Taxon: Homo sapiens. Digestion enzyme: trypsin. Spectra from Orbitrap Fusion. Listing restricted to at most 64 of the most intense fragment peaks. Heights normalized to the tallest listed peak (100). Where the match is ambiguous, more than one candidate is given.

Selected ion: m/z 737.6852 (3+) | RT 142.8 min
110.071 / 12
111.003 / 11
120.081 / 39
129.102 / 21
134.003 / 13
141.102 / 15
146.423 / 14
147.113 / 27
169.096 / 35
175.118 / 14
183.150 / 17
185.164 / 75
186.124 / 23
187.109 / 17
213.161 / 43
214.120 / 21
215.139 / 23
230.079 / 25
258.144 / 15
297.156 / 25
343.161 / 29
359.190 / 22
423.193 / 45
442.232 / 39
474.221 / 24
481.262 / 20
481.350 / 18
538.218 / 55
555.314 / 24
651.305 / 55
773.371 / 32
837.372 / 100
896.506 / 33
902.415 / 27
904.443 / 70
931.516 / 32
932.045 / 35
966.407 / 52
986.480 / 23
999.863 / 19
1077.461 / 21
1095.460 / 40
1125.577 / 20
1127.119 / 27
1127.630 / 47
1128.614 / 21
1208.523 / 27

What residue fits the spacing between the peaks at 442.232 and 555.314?
Observed difference: 113.082. Matching residue: leucine or isoleucine (L/I). Residue mass: 113.084.

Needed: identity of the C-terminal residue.
Lysine [K].

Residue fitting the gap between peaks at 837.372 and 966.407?
A difference of 129.035 is observed; it matches glutamate (E), residue mass 129.043.

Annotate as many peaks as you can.
imm(F) at 120.081, y1-H2O at 129.102, y1 at 147.113, a2 at 185.164, b2 at 213.161, internal-ND at 230.079, y2-H2O at 258.144, internal-IND at 343.161, y3 at 423.193, b4 at 442.232, y4-CH4SO at 474.221, y4 at 538.218, b5 at 555.314, y5 at 651.305, y7-CH4SO at 773.371, y7 at 837.372, y8-CH4SO at 902.415, b8 at 904.443, y8 at 966.407, b9-NH3 at 986.480, y9-H2O at 1077.461, y9 at 1095.460, y10 at 1208.523

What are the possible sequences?
- VINDLFSDVLEEGELDM[Oxidation]EK, 99%